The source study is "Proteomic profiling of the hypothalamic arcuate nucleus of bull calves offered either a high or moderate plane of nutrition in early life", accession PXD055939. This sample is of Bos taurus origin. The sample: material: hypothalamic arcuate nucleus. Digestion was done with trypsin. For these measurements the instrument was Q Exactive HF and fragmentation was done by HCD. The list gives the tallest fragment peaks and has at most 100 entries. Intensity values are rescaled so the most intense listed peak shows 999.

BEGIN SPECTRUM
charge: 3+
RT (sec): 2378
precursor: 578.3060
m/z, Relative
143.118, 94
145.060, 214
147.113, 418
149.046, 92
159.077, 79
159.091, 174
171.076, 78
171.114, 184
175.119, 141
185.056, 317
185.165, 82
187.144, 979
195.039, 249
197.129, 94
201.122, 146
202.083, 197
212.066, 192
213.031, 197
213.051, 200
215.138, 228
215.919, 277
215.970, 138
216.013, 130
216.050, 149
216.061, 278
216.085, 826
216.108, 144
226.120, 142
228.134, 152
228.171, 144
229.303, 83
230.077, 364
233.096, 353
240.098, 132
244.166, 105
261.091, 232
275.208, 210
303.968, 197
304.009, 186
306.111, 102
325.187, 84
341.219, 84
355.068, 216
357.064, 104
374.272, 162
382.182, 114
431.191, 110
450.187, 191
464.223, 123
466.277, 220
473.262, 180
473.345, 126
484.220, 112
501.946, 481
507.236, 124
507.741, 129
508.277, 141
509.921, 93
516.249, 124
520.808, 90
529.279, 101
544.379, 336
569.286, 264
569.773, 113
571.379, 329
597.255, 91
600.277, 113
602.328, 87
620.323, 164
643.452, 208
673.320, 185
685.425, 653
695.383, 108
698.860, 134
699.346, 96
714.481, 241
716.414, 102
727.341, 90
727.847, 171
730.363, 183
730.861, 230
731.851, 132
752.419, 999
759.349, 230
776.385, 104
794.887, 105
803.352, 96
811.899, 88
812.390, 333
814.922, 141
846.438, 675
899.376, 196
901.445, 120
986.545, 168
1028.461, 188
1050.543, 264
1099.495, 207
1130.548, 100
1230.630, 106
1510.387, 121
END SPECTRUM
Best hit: DNPQTHYYAVAVVKK
Confidence: 0.99
Modified residues: none
Elemental formula: C79H121N21O23
Precursor error: +1.0 ppm
Backbone bonds with an ion: 9 of 14
Protein's organism: Bos taurus
Observed mass: 1731.896 Da
Order taken from the database: D1-N2, P3-H6
Peak identities:
* 147.113 = y1
* 202.083 = a2
* 212.066 = b2-H2O
* 213.051 = b2-NH3
* 230.077 = b2
* 275.208 = y2
* 374.272 = y3
* 473.345 = y4
* 501.946 = y13^3
* 520.808 = y9^2
* 544.379 = y5
* 643.452 = y6
* 695.383 = y12-NH3^2
* 714.481 = y7
* 752.419 = y13^2